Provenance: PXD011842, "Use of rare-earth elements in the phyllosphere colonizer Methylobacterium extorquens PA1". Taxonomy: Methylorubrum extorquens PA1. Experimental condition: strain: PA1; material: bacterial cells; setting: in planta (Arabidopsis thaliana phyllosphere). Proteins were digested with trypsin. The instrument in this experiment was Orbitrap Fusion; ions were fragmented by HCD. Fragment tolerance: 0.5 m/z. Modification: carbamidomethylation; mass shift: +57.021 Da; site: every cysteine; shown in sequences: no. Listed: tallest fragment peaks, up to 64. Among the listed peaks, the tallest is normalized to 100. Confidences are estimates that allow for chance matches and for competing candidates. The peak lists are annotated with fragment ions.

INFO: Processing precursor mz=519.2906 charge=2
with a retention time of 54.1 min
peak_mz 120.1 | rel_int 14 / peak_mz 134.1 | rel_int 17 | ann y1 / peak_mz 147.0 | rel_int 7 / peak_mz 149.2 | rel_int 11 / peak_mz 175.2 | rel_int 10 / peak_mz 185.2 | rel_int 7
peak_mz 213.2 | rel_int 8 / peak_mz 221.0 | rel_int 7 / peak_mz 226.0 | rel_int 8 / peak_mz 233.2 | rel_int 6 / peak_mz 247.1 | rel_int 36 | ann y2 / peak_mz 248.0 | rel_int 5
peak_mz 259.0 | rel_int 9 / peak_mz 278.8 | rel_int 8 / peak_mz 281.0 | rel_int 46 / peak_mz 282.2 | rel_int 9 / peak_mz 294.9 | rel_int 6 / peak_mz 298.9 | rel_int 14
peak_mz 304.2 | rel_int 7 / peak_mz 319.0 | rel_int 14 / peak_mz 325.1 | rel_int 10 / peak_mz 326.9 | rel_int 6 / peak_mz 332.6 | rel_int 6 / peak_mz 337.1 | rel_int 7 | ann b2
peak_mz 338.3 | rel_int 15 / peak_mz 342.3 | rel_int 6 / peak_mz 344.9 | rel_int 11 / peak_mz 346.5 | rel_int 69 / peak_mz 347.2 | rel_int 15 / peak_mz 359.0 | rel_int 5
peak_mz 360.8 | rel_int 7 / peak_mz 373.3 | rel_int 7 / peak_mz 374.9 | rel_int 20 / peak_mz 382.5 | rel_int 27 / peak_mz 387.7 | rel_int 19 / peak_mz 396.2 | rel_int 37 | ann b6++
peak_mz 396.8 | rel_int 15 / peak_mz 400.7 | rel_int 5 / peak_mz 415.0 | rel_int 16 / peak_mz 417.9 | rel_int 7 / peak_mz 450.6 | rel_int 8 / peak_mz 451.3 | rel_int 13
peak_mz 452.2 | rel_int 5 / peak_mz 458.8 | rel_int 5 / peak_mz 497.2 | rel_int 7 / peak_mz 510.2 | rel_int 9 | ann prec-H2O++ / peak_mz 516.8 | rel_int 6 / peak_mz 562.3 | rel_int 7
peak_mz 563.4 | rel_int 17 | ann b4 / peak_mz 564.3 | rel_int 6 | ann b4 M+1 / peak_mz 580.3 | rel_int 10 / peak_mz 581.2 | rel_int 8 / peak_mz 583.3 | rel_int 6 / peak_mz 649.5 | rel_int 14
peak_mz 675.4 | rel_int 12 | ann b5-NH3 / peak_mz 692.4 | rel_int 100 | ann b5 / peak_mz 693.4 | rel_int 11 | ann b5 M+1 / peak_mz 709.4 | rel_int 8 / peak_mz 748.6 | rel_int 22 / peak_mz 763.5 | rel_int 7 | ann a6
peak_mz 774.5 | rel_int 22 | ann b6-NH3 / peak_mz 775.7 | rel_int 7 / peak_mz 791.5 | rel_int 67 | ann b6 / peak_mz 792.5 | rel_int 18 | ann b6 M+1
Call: (+43.01)-HRIIEVLD
Match confidence: 0.65
Next best: another sequence or form [0.35]
Precursor neutral mass: 1036.567 Da